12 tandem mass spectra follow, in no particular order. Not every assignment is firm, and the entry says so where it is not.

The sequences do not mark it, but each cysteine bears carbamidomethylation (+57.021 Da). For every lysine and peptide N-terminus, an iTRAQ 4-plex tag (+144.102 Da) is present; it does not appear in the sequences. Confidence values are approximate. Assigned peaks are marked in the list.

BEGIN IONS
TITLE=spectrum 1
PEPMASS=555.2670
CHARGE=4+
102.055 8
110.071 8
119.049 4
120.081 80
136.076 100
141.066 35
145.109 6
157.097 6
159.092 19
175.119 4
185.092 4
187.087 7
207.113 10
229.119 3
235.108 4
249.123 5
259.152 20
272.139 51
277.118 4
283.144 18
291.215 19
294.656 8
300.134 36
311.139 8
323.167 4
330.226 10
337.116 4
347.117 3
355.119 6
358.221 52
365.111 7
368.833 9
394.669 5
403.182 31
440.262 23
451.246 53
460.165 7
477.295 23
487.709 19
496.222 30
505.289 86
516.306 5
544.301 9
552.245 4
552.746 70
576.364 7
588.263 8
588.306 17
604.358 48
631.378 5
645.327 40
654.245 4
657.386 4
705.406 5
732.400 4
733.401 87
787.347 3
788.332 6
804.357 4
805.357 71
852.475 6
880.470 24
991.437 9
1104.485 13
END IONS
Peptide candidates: unidentified

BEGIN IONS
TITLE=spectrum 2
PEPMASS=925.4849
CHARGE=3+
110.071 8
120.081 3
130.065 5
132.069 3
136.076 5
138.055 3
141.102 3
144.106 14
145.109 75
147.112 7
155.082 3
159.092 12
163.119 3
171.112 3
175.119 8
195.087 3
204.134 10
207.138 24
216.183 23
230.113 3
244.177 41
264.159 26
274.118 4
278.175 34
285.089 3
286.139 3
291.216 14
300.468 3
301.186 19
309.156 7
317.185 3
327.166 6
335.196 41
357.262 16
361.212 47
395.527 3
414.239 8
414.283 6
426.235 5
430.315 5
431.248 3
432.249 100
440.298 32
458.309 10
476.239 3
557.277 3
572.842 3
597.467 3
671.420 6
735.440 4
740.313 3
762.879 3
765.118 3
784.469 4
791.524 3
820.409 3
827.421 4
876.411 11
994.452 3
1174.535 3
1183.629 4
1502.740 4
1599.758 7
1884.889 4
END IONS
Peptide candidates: no reliable match

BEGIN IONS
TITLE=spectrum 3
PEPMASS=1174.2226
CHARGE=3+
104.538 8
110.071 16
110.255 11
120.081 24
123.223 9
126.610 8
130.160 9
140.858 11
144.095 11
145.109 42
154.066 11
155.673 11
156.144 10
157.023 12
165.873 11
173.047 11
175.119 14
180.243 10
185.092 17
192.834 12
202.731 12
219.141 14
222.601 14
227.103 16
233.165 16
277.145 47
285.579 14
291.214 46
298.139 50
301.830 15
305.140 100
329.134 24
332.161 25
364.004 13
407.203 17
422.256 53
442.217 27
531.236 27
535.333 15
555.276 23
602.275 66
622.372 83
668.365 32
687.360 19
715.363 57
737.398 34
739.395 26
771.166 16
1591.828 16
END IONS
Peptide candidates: none found

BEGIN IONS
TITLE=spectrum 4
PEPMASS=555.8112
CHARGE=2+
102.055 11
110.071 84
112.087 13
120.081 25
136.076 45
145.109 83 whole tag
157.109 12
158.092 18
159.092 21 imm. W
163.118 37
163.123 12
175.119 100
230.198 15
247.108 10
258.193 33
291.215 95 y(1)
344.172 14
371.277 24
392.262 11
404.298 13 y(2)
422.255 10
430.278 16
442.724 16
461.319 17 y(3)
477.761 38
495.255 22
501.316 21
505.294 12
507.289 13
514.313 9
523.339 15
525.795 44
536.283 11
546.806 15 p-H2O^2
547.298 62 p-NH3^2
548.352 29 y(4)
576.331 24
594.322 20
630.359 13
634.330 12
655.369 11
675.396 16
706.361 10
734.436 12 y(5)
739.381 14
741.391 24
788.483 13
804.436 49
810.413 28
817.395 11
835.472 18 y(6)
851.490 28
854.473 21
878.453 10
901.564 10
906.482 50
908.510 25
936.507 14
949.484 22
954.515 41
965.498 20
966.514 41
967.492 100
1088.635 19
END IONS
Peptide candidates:
#1 MTWSGIK, good, 90%
Cleavages seen: 6 of 6 | Order not shown by the fragments: none

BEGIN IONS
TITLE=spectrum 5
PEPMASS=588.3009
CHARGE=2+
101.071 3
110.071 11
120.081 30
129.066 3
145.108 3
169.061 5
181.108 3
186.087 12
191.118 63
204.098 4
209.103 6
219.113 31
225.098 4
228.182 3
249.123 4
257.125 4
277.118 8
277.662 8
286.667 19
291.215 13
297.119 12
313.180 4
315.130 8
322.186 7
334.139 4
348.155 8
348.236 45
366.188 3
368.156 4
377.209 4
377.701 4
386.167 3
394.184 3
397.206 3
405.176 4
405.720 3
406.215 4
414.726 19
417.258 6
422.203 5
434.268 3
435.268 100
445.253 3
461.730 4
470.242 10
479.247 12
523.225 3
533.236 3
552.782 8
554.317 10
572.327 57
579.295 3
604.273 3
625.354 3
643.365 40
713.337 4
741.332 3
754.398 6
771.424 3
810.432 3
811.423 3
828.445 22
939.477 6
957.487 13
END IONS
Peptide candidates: not identified

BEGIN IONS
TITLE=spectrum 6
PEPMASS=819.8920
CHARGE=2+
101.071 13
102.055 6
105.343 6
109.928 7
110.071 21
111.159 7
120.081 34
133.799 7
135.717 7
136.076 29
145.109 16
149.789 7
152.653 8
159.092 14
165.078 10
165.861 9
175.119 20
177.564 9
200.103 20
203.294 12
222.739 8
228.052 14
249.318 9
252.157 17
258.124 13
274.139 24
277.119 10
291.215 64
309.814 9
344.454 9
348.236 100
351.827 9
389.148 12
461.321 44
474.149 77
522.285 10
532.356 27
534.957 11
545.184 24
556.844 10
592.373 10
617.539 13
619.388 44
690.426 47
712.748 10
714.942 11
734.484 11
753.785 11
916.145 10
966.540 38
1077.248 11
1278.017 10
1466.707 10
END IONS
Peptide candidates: unidentified

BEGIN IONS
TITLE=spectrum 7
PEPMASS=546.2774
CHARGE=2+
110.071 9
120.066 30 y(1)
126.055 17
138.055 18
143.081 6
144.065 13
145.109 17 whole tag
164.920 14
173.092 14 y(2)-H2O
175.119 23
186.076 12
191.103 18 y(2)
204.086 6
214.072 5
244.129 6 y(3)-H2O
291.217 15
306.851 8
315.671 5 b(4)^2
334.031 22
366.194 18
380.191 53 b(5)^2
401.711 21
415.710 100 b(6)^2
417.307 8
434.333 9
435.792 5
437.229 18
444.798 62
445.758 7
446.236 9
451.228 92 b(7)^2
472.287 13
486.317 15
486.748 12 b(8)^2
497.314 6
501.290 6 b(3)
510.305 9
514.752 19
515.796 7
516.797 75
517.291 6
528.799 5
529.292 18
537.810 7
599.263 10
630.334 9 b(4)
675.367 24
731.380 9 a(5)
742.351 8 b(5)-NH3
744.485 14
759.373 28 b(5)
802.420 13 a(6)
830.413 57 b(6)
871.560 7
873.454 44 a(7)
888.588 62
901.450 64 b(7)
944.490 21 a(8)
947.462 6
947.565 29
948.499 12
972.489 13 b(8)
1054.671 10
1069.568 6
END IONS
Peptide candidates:
#1 AREEEAAAT, fair, 80%

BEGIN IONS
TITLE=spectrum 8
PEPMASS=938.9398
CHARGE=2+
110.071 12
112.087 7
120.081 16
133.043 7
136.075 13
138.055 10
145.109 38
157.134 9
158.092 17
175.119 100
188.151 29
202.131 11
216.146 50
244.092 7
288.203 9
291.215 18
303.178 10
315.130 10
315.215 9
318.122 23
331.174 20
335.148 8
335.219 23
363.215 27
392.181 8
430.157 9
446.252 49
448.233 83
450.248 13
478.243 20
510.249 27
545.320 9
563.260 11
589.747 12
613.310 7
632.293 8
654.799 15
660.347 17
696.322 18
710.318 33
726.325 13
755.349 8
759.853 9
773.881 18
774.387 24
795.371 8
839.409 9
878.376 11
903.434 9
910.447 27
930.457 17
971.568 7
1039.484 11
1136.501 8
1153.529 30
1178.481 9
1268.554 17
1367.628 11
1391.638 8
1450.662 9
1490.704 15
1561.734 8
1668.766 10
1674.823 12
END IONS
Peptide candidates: no confident match

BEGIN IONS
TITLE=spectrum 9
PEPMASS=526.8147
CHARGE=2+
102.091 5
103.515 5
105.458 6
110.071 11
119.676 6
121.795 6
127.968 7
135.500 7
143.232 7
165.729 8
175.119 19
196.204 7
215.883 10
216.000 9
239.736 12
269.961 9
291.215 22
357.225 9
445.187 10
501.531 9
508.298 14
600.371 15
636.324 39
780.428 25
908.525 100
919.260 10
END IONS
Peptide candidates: no confident match

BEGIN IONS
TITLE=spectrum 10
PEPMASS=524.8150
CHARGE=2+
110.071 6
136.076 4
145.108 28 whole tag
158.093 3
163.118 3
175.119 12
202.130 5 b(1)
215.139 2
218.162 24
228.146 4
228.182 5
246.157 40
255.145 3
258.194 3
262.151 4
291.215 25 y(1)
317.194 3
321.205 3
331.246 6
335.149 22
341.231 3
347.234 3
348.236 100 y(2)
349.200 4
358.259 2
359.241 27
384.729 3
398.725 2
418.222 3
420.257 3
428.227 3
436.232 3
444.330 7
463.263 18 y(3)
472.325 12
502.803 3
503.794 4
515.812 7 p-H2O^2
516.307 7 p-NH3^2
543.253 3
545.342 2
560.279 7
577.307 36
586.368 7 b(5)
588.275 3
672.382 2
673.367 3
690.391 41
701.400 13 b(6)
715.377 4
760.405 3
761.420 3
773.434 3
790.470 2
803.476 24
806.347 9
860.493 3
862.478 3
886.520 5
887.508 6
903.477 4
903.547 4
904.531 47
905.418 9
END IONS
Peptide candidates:
#1 GLSLADGK, speculative, 30%

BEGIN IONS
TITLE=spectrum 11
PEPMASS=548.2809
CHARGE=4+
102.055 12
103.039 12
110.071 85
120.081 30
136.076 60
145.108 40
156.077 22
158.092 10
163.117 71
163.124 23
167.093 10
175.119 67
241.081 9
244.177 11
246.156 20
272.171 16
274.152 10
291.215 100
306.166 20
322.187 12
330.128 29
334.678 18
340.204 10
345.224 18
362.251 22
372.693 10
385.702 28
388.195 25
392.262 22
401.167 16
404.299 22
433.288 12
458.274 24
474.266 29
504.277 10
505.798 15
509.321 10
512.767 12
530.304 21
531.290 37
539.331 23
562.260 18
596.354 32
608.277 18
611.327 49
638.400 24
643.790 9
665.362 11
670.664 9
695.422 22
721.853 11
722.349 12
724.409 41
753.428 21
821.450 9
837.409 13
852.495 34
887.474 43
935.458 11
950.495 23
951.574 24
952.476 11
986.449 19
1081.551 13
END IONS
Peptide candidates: not identified

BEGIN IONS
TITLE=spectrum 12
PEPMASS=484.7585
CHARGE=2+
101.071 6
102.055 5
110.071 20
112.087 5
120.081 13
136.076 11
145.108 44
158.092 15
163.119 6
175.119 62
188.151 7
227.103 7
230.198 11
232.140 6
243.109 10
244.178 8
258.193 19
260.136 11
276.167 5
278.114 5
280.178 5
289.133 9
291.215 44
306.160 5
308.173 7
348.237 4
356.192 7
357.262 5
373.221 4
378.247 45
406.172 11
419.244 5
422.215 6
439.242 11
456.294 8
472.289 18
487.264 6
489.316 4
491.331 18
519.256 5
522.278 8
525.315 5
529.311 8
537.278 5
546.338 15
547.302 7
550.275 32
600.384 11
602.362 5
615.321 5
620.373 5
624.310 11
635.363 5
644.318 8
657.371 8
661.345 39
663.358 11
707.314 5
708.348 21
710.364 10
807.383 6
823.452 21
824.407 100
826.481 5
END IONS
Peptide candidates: none found

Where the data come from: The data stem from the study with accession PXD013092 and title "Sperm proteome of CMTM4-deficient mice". Organism(s): Mus musculus. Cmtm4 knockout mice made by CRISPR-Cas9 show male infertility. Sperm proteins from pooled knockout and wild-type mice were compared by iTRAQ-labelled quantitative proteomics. Recorded for this sample: material: sperm; itraq mix: Cmtm4 knockout and wild type. Proteins were cut into peptides with trypsin. Acquisition was done on Q Exactive.